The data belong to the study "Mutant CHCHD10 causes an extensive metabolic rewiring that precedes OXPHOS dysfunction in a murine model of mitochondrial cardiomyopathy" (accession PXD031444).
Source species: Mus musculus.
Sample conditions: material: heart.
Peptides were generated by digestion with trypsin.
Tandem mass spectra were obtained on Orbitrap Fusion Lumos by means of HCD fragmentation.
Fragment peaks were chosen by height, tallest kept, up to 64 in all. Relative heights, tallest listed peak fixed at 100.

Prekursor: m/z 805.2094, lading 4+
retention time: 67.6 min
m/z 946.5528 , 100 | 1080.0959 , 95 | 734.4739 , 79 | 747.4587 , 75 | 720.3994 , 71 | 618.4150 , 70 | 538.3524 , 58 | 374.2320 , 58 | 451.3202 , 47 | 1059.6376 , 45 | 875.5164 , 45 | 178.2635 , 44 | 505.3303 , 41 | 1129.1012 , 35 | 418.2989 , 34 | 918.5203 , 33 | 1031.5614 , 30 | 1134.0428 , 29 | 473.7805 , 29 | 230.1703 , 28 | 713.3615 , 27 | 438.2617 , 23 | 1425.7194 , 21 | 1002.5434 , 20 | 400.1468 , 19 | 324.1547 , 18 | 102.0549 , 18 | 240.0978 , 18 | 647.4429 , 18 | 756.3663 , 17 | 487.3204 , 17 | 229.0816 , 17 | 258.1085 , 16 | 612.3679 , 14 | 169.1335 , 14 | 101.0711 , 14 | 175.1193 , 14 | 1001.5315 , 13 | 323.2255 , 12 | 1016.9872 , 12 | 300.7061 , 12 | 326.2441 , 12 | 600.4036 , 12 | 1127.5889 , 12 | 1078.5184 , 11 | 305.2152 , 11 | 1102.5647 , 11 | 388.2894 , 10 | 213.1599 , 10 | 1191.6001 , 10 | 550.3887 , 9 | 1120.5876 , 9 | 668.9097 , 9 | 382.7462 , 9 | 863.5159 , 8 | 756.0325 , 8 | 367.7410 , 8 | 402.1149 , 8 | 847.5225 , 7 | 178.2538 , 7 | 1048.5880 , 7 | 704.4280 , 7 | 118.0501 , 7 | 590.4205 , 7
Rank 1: (tmtpro)-LSLEQALPPEPK(tmtpro)EENAEPVSK(tmtpro)
Match probability: 0.99
PTMs: a TMTpro tag on the N-terminus, a TMTpro tag on K12 and a TMTpro tag on K21
Precursor mass error: +0.7 ppm
Bonds covered: 14 of 20
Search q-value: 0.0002
Observed mass: 3216.808 Da
Peak assignments: immonium Q (101.0711) | immonium E (102.0549) | internal EQ-H2O (240.0978) | internal EQ (258.1085) | intact tag (305.2152) | internal PPE (324.1547) | y(4)(2+) (367.7410) | b(1) (418.2989) | y(1) (451.3202) | b(2)-H2O (487.3204) | b(2) (505.3303) | y(2) (538.3524) | a(3) (590.4205) | b(3)-H2O (600.4036) | b(3) (618.4150) | y(14)(3+) (720.3994) | y(4) (734.4739) | b(4) (747.4587) | a(5) (847.5225) | y(5) (863.5159) | b(5) (875.5164) | y(11)(2+) (918.5203) | b(6) (946.5528) | y(13)(2+) (1031.5614) | y(7) (1048.5880) | b(7) (1059.6376) | y(14)(2+) (1080.0959)